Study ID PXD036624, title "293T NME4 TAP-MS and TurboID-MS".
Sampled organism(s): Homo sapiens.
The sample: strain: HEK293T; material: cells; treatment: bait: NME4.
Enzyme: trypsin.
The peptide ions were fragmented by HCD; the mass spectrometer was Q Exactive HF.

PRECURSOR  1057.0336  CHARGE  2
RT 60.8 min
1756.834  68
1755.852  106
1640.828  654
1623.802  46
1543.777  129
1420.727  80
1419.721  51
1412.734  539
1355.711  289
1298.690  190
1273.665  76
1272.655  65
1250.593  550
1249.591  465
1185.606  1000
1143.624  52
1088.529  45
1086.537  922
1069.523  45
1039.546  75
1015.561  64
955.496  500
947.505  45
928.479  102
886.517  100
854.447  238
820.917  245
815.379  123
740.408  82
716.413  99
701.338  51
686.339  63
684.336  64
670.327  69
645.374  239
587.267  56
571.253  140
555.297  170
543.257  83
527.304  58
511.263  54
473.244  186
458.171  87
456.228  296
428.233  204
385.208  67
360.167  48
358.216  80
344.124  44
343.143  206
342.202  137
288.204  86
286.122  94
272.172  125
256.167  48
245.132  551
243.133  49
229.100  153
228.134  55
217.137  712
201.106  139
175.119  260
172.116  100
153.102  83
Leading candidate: MLLDPMGGIVMTND[Dehydrated]GNAILR (confidence 80%)
Neutral mass: 2112.053 Da
Peak labels:
  175.119 y1
  288.204 y2
  740.408 y7
  854.447 y8
  955.496 y9
  1086.537 y10
  1185.606 y11
  1298.690 y12
  1355.711 y13
  1412.734 y14
  1543.777 y15
  1640.828 y16
  820.917 y16 2+
  1755.852 y17
  245.132 b2
  358.216 b3
  473.244 b4
  701.338 b6
  815.379 b8
  1623.802 y16-NH3
  217.137 a2
  201.106 int PM-CO
  228.134 int GGI
  229.100 int PM
  286.122 int PMG
  342.202 int LLD
  343.143 int PMGG
  456.228 int PMGGI
  555.297 int PMGGIV